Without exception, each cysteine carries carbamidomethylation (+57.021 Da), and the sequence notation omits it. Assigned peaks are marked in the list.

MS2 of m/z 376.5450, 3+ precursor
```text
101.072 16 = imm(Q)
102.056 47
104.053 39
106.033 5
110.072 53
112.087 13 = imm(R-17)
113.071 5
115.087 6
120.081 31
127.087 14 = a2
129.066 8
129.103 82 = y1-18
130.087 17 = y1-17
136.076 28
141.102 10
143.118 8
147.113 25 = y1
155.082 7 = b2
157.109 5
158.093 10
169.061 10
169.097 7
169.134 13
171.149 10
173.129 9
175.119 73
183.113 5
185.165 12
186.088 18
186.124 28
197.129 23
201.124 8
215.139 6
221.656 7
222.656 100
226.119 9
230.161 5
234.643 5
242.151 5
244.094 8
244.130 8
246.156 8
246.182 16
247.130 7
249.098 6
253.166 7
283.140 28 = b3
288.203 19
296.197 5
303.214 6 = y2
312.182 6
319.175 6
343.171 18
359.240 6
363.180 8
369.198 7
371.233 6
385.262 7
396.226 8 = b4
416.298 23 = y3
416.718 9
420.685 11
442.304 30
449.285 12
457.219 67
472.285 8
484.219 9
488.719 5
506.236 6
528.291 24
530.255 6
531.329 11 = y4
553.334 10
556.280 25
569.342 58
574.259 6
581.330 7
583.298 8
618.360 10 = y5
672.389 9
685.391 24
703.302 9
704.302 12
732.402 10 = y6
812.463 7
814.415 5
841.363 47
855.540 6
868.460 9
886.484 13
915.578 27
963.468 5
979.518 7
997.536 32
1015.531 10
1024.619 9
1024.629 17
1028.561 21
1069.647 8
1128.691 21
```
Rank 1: PGQLNSDLRK
Assignment confidence: 90%
Formula: C47H82N16O16
From protein: Tubulin beta chain (TB927.1.2330, Q4GYY6)
Neutral mass: 1126.613 Da

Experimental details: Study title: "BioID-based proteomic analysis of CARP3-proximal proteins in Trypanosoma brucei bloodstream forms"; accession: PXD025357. The sample derives from Trypanosoma brucei. Experimental condition: material: cells; time: bloodstream form. enzyme=trypsin. Source instrument: Q Exactive. Fragment m/z values are singly charged equivalents where a charge could be assigned, and as recorded otherwise.